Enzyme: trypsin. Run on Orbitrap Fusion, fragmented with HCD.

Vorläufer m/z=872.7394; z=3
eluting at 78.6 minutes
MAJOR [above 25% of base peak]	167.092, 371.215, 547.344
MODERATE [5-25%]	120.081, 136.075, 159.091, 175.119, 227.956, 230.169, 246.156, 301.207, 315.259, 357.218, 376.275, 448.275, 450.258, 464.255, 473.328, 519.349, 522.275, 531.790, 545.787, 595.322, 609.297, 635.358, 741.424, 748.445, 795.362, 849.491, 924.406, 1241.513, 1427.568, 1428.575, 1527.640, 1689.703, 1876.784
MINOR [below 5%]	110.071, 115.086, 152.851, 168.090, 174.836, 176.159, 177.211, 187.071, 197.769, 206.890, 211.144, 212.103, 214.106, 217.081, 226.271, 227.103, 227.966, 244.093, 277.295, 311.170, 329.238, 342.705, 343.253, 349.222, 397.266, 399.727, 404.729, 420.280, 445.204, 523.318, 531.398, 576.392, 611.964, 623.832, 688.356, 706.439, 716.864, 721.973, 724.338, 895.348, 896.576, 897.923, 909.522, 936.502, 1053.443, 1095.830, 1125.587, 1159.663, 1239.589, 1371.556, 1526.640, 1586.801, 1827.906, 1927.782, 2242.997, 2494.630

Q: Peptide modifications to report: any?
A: Yes, it is modified: a TMT 6/10/11-plex tag on the N-terminus and carbamidomethylation on H4.

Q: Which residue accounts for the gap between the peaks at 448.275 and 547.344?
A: Gap: 99.069 | Match: valine (V) | Residue mass: 99.068

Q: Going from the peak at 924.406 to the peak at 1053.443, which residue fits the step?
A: The observed gap, 129.037, agrees with the residue mass of glutamate (E), 129.043.

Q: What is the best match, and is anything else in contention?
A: (tmt)-AFVH(cam)WYVGEGMEEGEFSEAR
Est. probability: 90%

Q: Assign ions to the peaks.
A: 110.07 is immonium H, 120.08 is immonium F, 136.08 is immonium Y, 159.09 is immonium W, 175.12 is y1, 187.07 is internal GE, 217.08 is internal SE, 230.17 is tag ion, 244.09 is internal GEG, 246.16 is y2, 301.21 is b1, 371.22 is b4++, 420.28 is a2, 445.20 is y4-NH3, 448.28 is b2, 464.26 is b5++, 519.35 is a3, 545.79 is b6++, 547.34 is b3, 595.32 is b7++, 609.30 is y5, 623.83 is b8++, 688.36 is b9++, 716.86 is b10++, 741.42 is b4, 795.36 is y7, 924.41 is y8, 1053.44 is y9, 1241.51 is y11, 1427.57 is y13, 1526.64 is y14, 1689.70 is y15